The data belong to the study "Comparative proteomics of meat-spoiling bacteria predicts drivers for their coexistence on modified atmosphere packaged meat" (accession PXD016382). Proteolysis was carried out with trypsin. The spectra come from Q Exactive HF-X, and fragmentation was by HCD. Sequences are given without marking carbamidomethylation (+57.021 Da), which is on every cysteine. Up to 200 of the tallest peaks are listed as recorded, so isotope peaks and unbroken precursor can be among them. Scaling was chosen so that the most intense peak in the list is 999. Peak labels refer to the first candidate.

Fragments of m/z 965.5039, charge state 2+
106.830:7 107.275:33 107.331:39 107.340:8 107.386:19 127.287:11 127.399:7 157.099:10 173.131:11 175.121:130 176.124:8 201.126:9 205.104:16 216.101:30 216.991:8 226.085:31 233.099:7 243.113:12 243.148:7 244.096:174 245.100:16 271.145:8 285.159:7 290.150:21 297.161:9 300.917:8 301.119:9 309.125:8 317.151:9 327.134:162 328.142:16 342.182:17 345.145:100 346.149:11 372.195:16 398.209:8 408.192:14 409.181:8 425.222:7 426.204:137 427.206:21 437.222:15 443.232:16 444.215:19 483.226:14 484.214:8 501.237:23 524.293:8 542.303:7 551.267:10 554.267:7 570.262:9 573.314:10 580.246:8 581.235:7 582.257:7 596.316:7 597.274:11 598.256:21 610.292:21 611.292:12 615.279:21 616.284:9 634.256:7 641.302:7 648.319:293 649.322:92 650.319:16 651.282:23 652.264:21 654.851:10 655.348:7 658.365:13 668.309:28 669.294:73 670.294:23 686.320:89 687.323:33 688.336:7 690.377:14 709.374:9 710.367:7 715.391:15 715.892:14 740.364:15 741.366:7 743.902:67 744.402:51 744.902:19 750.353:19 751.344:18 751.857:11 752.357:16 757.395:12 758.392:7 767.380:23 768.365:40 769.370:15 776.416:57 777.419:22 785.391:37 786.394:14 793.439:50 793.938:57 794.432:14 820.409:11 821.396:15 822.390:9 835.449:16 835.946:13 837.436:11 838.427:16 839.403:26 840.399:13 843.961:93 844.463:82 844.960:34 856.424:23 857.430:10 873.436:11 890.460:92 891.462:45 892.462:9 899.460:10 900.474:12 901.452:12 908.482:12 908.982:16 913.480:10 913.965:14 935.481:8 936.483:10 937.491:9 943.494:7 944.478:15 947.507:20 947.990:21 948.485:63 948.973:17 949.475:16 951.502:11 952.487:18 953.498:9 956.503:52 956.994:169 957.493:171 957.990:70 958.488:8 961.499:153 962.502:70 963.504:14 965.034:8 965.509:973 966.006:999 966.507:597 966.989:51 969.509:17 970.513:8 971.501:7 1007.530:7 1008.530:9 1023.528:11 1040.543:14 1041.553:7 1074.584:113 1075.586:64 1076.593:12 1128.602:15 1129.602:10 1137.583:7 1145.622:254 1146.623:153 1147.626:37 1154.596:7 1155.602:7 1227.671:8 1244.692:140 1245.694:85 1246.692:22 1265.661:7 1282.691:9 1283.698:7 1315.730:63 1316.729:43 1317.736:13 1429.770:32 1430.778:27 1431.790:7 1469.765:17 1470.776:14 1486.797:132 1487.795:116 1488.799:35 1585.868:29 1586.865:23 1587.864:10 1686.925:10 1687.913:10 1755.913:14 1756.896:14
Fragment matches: 175.121 is y1 +R; 290.150 is y2 +D; 437.222 is y3 +F; 551.267 is y4 +N; 648.319 is y5 +P; 776.416 is y6 +K; 890.460 is y7 +N; 961.499 is y8 +A; 1074.584 is y9 +L; 1145.622 is y10 +A; 573.314 is y10++; 1244.692 is y11 +V; 1315.730 is y12 +A; 658.365 is y12++; 1429.770 is y13 +N; 715.391 is y13++; 1486.797 is y14 +G; 743.902 is y14++; 1585.868 is y15 +V; 793.439 is y15++; 1686.925 is y16 +T; 843.961 is y16++; 908.482 is y17++ +E; 244.096 is b2 +NE; 345.145 is b3 +T; 444.215 is b4 +V; 501.237 is b5 +G; 615.279 is b6 +N; 686.320 is b7 +A; 785.391 is b8 +V; 856.424 is b9 +A; 969.509 is b10 +L; 1040.543 is b11 +A; 1154.596 is b12 +N; 1282.691 is b13 +K; 690.377 is b14++ +P; 873.436 is y7-NH3; 943.494 is y8-H2O; 944.478 is y8-NH3; 1128.602 is y10-NH3; 1227.671 is y11-NH3; 1469.765 is y14-NH3; 835.449 is y16-NH3++; 226.085 is b2-H2O; 327.134 is b3-H2O; 426.204 is b4-H2O; 483.226 is b5-H2O; 484.214 is b5-NH3; 597.274 is b6-H2O; 598.256 is b6-NH3; 668.309 is b7-H2O; 669.294 is b7-NH3; 767.380 is b8-H2O; 768.365 is b8-NH3; 839.403 is b9-NH3; 951.502 is b10-H2O; 952.487 is b10-NH3; 1023.528 is b11-NH3; 1265.661 is b13-NH3; 216.101 is a2; 317.151 is a3; 757.395 is a8; 956.503 is prec-H2O++; 956.994 is prec-NH3++; 965.509 is prec++; 157.099 is internal VG; 173.131 is internal TV-CO; 201.126 is internal TV; 243.113 is internal GNA; 243.148 is internal NK; 271.145 is internal VGN; 285.159 is internal NAV; 342.182 is internal VGNA; 372.195 is internal TVGN; 176.124 is y1 iso1; 245.100 is b2 iso1; 346.149 is b3 iso1; 427.206 is b4-H2O iso1; 616.284 is b6 iso1; 649.322 is y5 iso1; 650.319 is y5 iso2; 670.294 is b7-NH3 iso1; 687.323 is b7 iso1; 715.892 is y13++ iso1; 744.402 is y14++ iso1; 744.902 is y14++ iso2; 769.370 is b8-NH3 iso1; 777.419 is y6 iso1; 786.394 is b8 iso1; 793.938 is y15++ iso1; 835.946 is y16-NH3++ iso1; 840.399 is b9-NH3 iso1; 844.463 is y16++ iso1; 844.960 is y16++ iso2; 857.430 is b9 iso1; 891.462 is y7 iso1; 892.462 is y7 iso2; 908.982 is y17++ iso1; 953.498 is b10-NH3 iso1; 957.493 is prec-NH3++ iso1; 957.990 is prec-NH3++ iso2; 958.488 is prec-NH3++ iso3; 962.502 is y8 iso1; 963.504 is y8 iso2; 966.006 is prec++ iso1; 966.507 is prec++ iso2; 970.513 is b10 iso1; 1041.553 is b11 iso1; 1075.586 is y9 iso1; 1076.593 is y9 iso2; 1129.602 is y10-NH3 iso1; 1146.623 is y10 iso1; 1147.626 is y10 iso2; 1155.602 is b12 iso1; 1245.694 is y11 iso1; 1246.692 is y11 iso2; 1283.698 is b13 iso1; 1316.729 is y12 iso1; 1317.736 is y12 iso2; 1430.778 is y13 iso1; 1431.790 is y13 iso2; 1470.776 is y14-NH3 iso1; 1487.795 is y14 iso1; 1488.799 is y14 iso2; 1586.865 is y15 iso1; 1587.864 is y15 iso2
Sequence: NETVGNAVALANKPNFDR
Est. probability: 0.99
Molecular formula: C82H132N26O28; Precursor mass error: +11.8 ppm; Share of listed intensity explained: 89%; Backbone bonds with an ion: 17 of 17; Neutral mass: 1928.993 Da